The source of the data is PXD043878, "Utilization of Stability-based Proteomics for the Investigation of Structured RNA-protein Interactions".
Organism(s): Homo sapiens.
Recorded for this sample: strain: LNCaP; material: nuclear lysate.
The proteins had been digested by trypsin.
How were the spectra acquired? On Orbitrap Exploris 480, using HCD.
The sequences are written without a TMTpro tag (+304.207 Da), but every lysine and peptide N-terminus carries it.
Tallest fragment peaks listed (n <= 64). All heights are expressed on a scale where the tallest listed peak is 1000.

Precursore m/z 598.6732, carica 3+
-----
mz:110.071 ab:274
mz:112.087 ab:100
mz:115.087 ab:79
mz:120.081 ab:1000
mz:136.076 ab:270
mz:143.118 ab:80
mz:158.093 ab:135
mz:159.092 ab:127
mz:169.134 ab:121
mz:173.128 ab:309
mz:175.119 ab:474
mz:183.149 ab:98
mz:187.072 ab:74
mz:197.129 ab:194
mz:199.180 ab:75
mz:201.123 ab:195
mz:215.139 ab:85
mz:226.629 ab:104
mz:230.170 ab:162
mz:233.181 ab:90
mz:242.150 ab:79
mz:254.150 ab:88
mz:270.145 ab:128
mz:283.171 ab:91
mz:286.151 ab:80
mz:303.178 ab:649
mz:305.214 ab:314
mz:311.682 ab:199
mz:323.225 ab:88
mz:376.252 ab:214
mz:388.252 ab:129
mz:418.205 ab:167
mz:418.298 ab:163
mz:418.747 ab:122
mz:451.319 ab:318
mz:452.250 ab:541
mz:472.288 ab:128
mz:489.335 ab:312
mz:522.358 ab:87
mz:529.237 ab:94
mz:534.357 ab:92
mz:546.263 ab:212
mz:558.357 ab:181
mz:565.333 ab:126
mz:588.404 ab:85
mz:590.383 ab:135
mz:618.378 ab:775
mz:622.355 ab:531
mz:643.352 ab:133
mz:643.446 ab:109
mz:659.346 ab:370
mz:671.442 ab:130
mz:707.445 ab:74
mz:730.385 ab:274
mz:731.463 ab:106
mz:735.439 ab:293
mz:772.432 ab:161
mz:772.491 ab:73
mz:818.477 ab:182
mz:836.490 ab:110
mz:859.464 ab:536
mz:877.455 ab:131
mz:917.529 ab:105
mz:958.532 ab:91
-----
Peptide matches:
1. M[Oxidation]LGLTVSLIQDAGR, firm, 99%
Mods: oxidation on M1
Formula: C71[13C]7H137N19[15N]2O24S
Mass error: -3.6 ppm
Intensity explained: 43%
Cleavages seen: 12 of 13
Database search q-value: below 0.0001
Protein match: Peptidyl-tRNA hydrolase 2, mitochondrial (PTRH2, Q9Y3E5)
Measured neutral mass: 1792.998 Da
Residues whose order the peaks leave open: A12-G13
Assignments:
-----
mz:110.071 ab:274 unknown
mz:112.087 ab:100 Imm-R-17
mz:115.087 ab:79 unknown
mz:120.081 ab:1000 unknown
mz:136.076 ab:270 unknown
mz:143.118 ab:80 unknown
mz:158.093 ab:135 y1-17
mz:159.092 ab:127 unknown
mz:169.134 ab:121 unknown
mz:173.128 ab:309 unknown
mz:175.119 ab:474 y1
mz:183.149 ab:98 unknown
mz:187.072 ab:74 unknown
mz:197.129 ab:194 unknown
mz:199.180 ab:75 unknown
mz:201.123 ab:195 unknown
mz:215.139 ab:85 unknown
mz:226.629 ab:104 unknown
mz:230.170 ab:162 unknown
mz:233.181 ab:90 unknown
mz:242.150 ab:79 unknown
mz:254.150 ab:88 unknown
mz:270.145 ab:128 unknown
mz:283.171 ab:91 unknown
mz:286.151 ab:80 y3-17
mz:303.178 ab:649 y3
mz:305.214 ab:314 cleaved tag
mz:311.682 ab:199 unknown
mz:323.225 ab:88 unknown
mz:376.252 ab:214 unknown
mz:388.252 ab:129 unknown
mz:418.205 ab:167 y4
mz:418.298 ab:163 unknown
mz:418.747 ab:122 unknown
mz:451.319 ab:318 unknown
mz:452.250 ab:541 b1
mz:472.288 ab:128 unknown
mz:489.335 ab:312 unknown
mz:522.358 ab:87 unknown
mz:529.237 ab:94 y5-17
mz:534.357 ab:92 unknown
mz:546.263 ab:212 y5
mz:558.357 ab:181 b3-64
mz:565.333 ab:126 b2
mz:588.404 ab:85 unknown
mz:590.383 ab:135 unknown
mz:618.378 ab:775 unknown
mz:622.355 ab:531 b3
mz:643.352 ab:133 unknown
mz:643.446 ab:109 unknown
mz:659.346 ab:370 y6
mz:671.442 ab:130 b4-64
mz:707.445 ab:74 a4
mz:730.385 ab:274 unknown
mz:731.463 ab:106 unknown
mz:735.439 ab:293 b4
mz:772.432 ab:161 y7
mz:772.491 ab:73 b5-64
mz:818.477 ab:182 b5-18
mz:836.490 ab:110 b5
mz:859.464 ab:536 y8
mz:877.455 ab:131 unknown
mz:917.529 ab:105 unknown
mz:958.532 ab:91 y9
-----